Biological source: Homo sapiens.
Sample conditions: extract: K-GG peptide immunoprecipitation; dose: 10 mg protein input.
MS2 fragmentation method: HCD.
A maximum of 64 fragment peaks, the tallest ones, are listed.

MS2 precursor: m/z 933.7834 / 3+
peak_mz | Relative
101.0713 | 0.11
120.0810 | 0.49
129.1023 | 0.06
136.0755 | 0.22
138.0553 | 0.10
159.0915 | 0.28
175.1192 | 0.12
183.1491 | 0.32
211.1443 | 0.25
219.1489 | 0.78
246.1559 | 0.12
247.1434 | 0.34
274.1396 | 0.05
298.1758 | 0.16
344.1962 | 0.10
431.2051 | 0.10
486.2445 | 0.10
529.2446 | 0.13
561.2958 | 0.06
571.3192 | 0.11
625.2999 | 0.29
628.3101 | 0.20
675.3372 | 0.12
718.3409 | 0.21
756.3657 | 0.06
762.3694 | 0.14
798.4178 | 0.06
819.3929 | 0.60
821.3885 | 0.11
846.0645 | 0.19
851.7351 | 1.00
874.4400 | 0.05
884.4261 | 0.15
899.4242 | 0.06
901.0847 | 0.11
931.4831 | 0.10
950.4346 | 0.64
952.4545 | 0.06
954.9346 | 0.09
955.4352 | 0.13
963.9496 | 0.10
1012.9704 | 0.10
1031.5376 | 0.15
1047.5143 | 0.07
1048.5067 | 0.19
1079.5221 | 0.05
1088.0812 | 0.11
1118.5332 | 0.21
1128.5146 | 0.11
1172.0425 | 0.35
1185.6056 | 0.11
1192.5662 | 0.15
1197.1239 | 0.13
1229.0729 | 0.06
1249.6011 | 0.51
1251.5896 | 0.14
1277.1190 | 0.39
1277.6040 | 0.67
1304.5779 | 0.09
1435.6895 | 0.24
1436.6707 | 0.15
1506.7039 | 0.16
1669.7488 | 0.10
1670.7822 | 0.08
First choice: VFPLSC[Carbamidomethyl]AVQQYAWGKMGSN[Deamidated]SEVARL
Estimated confidence: 0.90
Lower-ranked matches: n/a
Modified residues: carbamidomethylation on C6 and deamidation on N19; Chemical formula: C124H191N33O37S2; Theoretical neutral mass: 2798.3520 Da; Precursor mass error: -8.4 ppm; Cleavages seen: 12 of 24; Source protein: Mannose-6-phosphate isomerase (MPI, P34949); Neutral mass: 2798.328 Da; Residues whose order the peaks leave open: V1-F2, Q10-Y11, K15-L25
Identified fragments: 101.0713 [immonium Q] | 120.0810 [immonium F] | 136.0755 [immonium Y] | 159.0915 [immonium W] | 219.1489 [a2] | 247.1434 [b2] | 298.1758 [PLS internal] | 344.1962 [b3] | 625.2999 [y12++] | 628.3101 [PLSC[Carbamidomethyl]AV internal] | 718.3409 [y13++] | 819.3929 [y22+++] | 851.7351 [y23+++] | 874.4400 [b8] | 899.4242 [y16++] | 954.9346 [y17-NH3++] | 955.4352 [y17-NH3++ iso1] | 1012.9704 [y18++] | 1048.5067 [y19++] | 1128.5146 [y20++] | 1172.0425 [y21++] | 1192.5662 [y11] | 1249.6011 [y12] | 1277.1190 [y23++] | 1435.6895 [y13] | 1506.7039 [y14]